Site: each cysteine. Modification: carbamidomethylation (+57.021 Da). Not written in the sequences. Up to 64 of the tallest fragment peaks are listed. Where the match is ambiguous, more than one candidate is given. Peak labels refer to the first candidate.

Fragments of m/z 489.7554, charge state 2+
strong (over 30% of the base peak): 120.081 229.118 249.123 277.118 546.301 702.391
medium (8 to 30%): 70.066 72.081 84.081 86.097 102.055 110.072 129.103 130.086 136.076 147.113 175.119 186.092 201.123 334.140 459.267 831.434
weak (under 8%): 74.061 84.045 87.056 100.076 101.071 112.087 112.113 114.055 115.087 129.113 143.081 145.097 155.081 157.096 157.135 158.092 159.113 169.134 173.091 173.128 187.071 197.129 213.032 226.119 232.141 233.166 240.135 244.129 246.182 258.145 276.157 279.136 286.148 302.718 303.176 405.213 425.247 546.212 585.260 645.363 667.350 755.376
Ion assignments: 175.119 [y1 +R], 232.141 [y2 +G], 303.176 [y3 +A], 459.267 [y5 +GV], 546.301 [y6 +S], 645.363 [y7 +V], 702.391 [y8 +G], 831.434 [y9 +E], 277.118 [b2 +FE], 334.140 [b3 +G], 158.092 [y1-NH3], 286.148 [y3-NH3], 249.123 [a2], 129.103 [int(GV-CO)], 157.096 [int(GV)], 187.071 [int(EG)], 226.119 [int(GVS-H2O)], 244.129 [int(GVS)], 72.081 [immonium V], 84.045 [immonium E-H2O], 102.055 [immonium E], 112.087 [immonium R-NH3], 120.081 [immonium F], 129.113 [immonium R]
Shortlist:
1. FEGVSGVAGR: firm
Matched intensity: 65%
Bonds covered: 8 of 9
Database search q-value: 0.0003
Observed mass: 977.496 Da
Residues the ladder does not order: G6-V7

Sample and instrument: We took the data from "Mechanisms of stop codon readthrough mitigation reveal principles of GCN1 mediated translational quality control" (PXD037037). Organisms in this study: Caenorhabditis elegans and Homo sapiens. Proteins were proteolysed with trypsin. Data were collected with HCD fragmentation on Q Exactive HF.